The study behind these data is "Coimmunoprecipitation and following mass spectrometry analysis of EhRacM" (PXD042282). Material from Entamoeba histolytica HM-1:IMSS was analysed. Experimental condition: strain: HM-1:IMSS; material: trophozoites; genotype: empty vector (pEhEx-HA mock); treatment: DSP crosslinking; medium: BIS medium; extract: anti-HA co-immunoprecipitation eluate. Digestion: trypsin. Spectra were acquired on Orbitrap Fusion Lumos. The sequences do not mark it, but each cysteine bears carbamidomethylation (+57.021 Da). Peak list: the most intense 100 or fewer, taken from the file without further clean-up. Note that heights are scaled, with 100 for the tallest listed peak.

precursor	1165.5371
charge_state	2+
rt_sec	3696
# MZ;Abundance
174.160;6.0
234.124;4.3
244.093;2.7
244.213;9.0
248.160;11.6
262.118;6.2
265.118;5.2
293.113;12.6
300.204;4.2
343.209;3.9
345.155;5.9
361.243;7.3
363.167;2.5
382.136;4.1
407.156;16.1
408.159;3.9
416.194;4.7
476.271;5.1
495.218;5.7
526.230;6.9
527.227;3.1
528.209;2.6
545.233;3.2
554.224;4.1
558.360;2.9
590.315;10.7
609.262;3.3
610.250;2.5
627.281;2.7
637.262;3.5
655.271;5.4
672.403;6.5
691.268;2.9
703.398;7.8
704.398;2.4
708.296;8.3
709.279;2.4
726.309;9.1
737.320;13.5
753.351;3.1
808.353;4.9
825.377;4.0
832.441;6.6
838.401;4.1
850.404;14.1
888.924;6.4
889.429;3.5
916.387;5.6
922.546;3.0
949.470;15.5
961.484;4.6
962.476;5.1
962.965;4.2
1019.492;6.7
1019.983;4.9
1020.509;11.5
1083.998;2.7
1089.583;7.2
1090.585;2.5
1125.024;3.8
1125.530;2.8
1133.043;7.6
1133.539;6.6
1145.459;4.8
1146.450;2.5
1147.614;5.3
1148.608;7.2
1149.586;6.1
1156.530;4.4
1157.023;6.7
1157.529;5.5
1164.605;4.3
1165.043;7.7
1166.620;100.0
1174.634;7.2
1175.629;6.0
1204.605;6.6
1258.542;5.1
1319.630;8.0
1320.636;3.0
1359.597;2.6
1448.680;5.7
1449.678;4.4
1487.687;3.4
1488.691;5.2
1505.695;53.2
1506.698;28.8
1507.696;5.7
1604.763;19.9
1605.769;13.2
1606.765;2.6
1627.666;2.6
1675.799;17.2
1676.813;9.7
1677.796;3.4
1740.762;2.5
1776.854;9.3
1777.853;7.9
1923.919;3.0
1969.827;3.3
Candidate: YENFTAVGEDDKEEINDLTK [high]
Mods: none; Calculated monoisotopic mass: 2329.0598 Da; Share of listed intensity explained: 57%; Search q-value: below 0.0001; Neutral mass: 2329.060 Da; Stretches of unproven order: T19-K20
Identified fragments:
m/z 234.124: internal NF-28
m/z 244.093: internal EN
m/z 248.160: y2
m/z 262.118: internal NF
m/z 265.118: a2
m/z 293.113: b2
m/z 345.155: internal NFT-18
m/z 361.243: y3
m/z 363.167: internal NFT
m/z 407.156: b3
m/z 408.159: b3+i
m/z 476.271: y4
m/z 526.230: a4
m/z 554.224: b4
m/z 590.315: y5
m/z 627.281: a5
m/z 637.262: b5-18
m/z 655.271: b5
m/z 703.398: y6
m/z 704.398: y6+i
m/z 708.296: b6-18
m/z 709.279: b6-17
m/z 726.309: b6
m/z 753.351: y13^2
m/z 808.353: b7-17
m/z 825.377: b7
m/z 832.441: y7
m/z 838.401: y15^2
m/z 888.924: y16^2
m/z 889.429: y16^2+i
m/z 961.484: y8
m/z 1019.492: y18^2
m/z 1083.998: y19^2
m/z 1089.583: y9
m/z 1090.585: y9+i
m/z 1156.530: prec-18^2
m/z 1157.023: prec-18^2+i
m/z 1157.529: prec-18^2+2i
m/z 1204.605: y10
m/z 1319.630: y11
m/z 1320.636: y11+i
m/z 1448.680: y12
m/z 1449.678: y12+i
m/z 1487.687: y13-18
m/z 1488.691: y13-18+i
m/z 1505.695: y13
m/z 1506.698: y13+i
m/z 1507.696: y13+2i
m/z 1604.763: y14
m/z 1605.769: y14+i
m/z 1606.765: y14+2i
m/z 1627.666: b14
m/z 1675.799: y15
m/z 1676.813: y15+i
m/z 1740.762: b15
m/z 1776.854: y16
m/z 1777.853: y16+i
m/z 1923.919: y17
m/z 1969.827: b17